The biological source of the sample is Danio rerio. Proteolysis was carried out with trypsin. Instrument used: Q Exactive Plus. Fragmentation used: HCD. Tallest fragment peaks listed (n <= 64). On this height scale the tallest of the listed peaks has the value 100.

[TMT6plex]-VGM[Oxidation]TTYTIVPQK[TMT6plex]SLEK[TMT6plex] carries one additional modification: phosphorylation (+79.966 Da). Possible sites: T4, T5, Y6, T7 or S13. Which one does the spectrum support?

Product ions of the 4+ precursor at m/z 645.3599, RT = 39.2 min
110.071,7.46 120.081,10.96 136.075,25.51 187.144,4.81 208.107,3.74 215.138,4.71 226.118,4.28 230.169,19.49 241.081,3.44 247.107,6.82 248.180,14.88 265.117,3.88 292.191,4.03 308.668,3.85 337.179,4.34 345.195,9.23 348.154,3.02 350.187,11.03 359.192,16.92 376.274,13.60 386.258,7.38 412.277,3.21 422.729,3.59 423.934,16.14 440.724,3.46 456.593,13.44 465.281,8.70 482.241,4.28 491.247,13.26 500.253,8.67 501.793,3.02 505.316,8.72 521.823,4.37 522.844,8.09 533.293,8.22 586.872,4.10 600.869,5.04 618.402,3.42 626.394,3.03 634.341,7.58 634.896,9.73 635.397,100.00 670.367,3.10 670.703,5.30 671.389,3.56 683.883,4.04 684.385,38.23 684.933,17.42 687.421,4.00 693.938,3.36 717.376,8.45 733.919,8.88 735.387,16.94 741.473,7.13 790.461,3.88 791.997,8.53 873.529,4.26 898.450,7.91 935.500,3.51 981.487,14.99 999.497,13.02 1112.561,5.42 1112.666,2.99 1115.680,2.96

y7 3+ at 456.593, y7 2+ at 684.385 and b7 at 999.497 can be explained by S13 but not by T7. ion(s): y7 3+ at 456.593, y7 2+ at 684.385 and b7 at 999.497 | fits: S13 | does not fit: Y6. Placement on S13 fits y7 3+ at 456.593, y7 2+ at 684.385 and b5 at 735.387; placement on T5 does not. [TMT6plex]-VGM[Oxidation]TTYTIVPQK[TMT6plex]S[Phospho]LEK[TMT6plex], modified at S13.

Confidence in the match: confident
Peak assignments:
m/z 136.075: imm Y
m/z 187.144: int(TI-CO)
m/z 215.138: int(TI)
m/z 226.118: int(PQ)
m/z 230.169: intact tag
m/z 247.107: int(TY-H2O)
m/z 265.117: int(TY)
m/z 376.274: y1
m/z 386.258: b2
m/z 456.593: y7 3+
m/z 505.316: y2
m/z 522.844: y5-H3PO4 2+
m/z 533.293: b3
m/z 586.872: y6-H3PO4 2+
m/z 618.402: y3
m/z 634.341: b4
m/z 635.397: y7-H3PO4 2+
m/z 671.389: b5-CH4SO
m/z 684.385: y7 2+
m/z 684.933: y8-H3PO4 2+
m/z 687.421: y4-H3PO4
m/z 717.376: b5-H2O
m/z 733.919: y8 2+
m/z 735.387: b5
m/z 741.473: y9-H3PO4 2+
m/z 790.461: y9 2+
m/z 791.997: y10-H3PO4 2+
m/z 873.529: y11-H3PO4 2+
m/z 898.450: b6
m/z 935.500: b7-CH4SO
m/z 981.487: b7-H2O
m/z 999.497: b7